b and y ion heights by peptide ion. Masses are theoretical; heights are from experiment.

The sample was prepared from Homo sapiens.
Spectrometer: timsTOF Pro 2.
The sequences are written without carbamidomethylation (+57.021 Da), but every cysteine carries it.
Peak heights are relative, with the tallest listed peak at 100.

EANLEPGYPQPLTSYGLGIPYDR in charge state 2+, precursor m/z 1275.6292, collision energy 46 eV
	428.214; 100 <b4>
	550.262; 72 <y4>
	557.257; 78 <b5>
	711.331; 62 <b7>
	720.367; 67 <y6>
	874.394; 13 <b8>
	890.473; 78 <y8>
	1053.536; 69 <y9>
	1451.753; 31 <y13>
	1660.785; 62 <b15>

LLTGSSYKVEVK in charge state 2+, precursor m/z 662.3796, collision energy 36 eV
	227.175; 62 <b2>
	246.181; 39 <y2>
	328.223; 40 <b3>
	375.224; 46 <y3>
	385.245; 30 <b4>
	474.292; 37 <y4>
	602.387; 16 <y5>
	722.372; 39 <b7>
	765.451; 36 <y6>
	850.467; 30 <b8>
	852.483; 63 <y7>
	939.515; 34 <y8>
	949.535; 7 <b9>
	996.536; 48 <y9>
	1078.578; 53 <b10>
	1097.584; 100 <y10>
	1177.646; 27 <b11>
	1210.668; 39 <y11>

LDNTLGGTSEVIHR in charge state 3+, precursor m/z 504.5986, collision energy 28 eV
	229.118; 18 <b2>
	312.178; 22 <y2>
	343.161; 17 <b3>
	370.706; 40 <y6++>
	425.262; 23 <y3>
	444.209; 19 <b4>
	449.741; 38 <y8++>
	478.251; 100 <y9++>
	524.330; 47 <y4>
	534.793; 35 <y10++>
	557.293; 19 <b5>
	585.317; 16 <y11++>
	614.314; 22 <b6>
	642.339; 27 <y12++>
	653.373; 67 <y5>
	699.852; 36 <y13++>
	740.405; 65 <y6>
	772.384; 16 <b8>
	841.453; 28 <y7>
	859.416; 16 <b9>
	898.474; 12 <y8>
	955.496; 73 <y9>
	988.458; 12 <b10>
	1068.580; 4 <y10>
	1169.627; 13 <y11>

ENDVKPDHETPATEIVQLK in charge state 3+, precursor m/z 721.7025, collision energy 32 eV
	260.197; 34 <y2>
	388.255; 44 <y3>
	458.188; 33 <b4>
	468.215; 25 <b8++>
	487.324; 49 <y4>
	499.798; 100 <y9++>
	532.736; 82 <b9++>
	550.322; 41 <y10++>
	583.260; 86 <b10++>
	586.283; 38 <b5>
	600.408; 39 <y5>
	667.305; 7 <b12++>
	683.372; 75 <y12++>
	729.451; 16 <y6>
	740.886; 40 <y13++>
	782.350; 28 <b14++>
	789.412; 57 <y14++>
	798.363; 18 <b7>
	830.498; 40 <y7>
	838.892; 55 <b15++>
	853.460; 41 <y15++>
	888.426; 37 <b16++>
	901.535; 32 <y8>
	902.994; 75 <y16++>
	935.422; 37 <b8>
	952.455; 82 <b17++>
	960.507; 20 <y17++>
	998.588; 85 <y9>
	1008.997; 22 <b18++>
	1099.636; 32 <y10>
	1165.512; 40 <b10>
	1228.678; 7 <y11>